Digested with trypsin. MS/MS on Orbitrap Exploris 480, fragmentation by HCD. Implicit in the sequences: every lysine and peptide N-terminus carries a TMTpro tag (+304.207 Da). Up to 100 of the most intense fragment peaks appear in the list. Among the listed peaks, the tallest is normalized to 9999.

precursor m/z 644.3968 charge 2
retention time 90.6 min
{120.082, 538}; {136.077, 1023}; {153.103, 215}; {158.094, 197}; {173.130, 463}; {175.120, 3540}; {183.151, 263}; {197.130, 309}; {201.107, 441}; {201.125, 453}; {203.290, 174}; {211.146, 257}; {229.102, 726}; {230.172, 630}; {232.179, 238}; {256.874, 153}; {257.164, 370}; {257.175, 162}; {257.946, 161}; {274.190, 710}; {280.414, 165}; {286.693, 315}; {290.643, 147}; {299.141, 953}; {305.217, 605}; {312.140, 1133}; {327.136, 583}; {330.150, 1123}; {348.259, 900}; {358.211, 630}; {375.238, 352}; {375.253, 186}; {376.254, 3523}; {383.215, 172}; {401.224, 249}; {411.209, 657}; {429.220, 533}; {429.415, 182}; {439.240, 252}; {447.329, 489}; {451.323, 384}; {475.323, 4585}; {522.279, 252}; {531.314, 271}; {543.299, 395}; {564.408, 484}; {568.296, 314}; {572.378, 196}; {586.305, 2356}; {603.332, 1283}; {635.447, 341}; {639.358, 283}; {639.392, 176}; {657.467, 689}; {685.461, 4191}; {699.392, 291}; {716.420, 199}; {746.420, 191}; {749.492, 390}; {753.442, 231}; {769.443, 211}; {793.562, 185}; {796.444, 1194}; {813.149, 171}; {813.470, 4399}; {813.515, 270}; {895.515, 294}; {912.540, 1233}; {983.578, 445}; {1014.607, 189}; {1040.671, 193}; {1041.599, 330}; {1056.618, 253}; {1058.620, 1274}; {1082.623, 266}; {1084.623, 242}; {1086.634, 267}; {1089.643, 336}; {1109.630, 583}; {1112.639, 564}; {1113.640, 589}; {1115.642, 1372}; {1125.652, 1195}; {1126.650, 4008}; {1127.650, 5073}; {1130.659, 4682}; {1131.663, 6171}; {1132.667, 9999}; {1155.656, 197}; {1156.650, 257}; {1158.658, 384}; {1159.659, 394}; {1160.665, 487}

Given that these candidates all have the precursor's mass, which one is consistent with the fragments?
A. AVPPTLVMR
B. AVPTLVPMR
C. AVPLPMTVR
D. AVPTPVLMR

Answer: C
Matched b and y ions stand at 7 for A, 7 for B, 12 for C and 7 for D.

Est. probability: 0.99
Peak assignments:
175.120 y1
274.190 y2
375.238 y3
603.332 y5
716.420 y6
813.470 y7
912.540 y8
376.254 b1
475.323 b2
572.378 b3
685.461 b4
1014.607 b7
158.094 y1-17
257.164 y2-17
358.211 y3-17
586.305 y5-17
699.392 y6-17
796.444 y7-17
895.515 y8-17
348.259 a1
447.329 a2
657.467 a4
312.140 internal-PMT-18
330.150 internal-PMT
429.220 internal-PMTV
439.240 internal-PLPM
639.358 internal-PLPMTV
305.217 cleaved tag